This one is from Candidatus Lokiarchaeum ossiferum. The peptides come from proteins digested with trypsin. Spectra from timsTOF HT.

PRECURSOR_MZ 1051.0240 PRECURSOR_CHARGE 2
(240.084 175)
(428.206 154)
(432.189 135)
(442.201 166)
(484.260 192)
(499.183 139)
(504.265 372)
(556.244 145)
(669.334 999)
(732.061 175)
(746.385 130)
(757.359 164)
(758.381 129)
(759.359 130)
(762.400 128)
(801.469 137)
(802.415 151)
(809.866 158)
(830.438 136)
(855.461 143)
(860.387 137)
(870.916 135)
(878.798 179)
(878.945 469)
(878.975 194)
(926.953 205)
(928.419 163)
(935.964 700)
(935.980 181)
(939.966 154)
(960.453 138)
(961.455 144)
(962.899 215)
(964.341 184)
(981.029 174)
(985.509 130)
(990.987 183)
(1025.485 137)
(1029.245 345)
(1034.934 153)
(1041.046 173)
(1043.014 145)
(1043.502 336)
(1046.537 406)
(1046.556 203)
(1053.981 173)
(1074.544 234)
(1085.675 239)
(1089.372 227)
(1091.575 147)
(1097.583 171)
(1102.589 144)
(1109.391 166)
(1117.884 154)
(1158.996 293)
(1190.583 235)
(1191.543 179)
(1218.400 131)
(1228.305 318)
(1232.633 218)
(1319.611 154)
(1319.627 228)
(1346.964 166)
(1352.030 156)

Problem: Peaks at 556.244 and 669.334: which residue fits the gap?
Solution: Gap: 113.090 | Match: leucine or isoleucine (L/I) | Residue mass: 113.084

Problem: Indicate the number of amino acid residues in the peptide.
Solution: Residues: 18.

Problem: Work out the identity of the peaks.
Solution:
| m/z | ion |
|---|---|
| 504.27 | y(4) |
| 746.39 | y(6) |
| 1190.58 | y(10) |
| 1319.63 | y(11) |
| 878.95 | y(15)^2 |
| 935.96 | y(16)^2 |
| 985.51 | y(17)^2 |
| 556.24 | b(5) |
| 669.33 | b(6) |
| 926.95 | y(16)-H2O^2 |

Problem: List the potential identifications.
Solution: {"MVNPNIIEEVDTEIEIDK": "confident, 99%"}

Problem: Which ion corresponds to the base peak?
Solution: The peak at m/z 669.334 belongs to b(6), i.e. the first 6 residues (MVNPNI), charge 1+.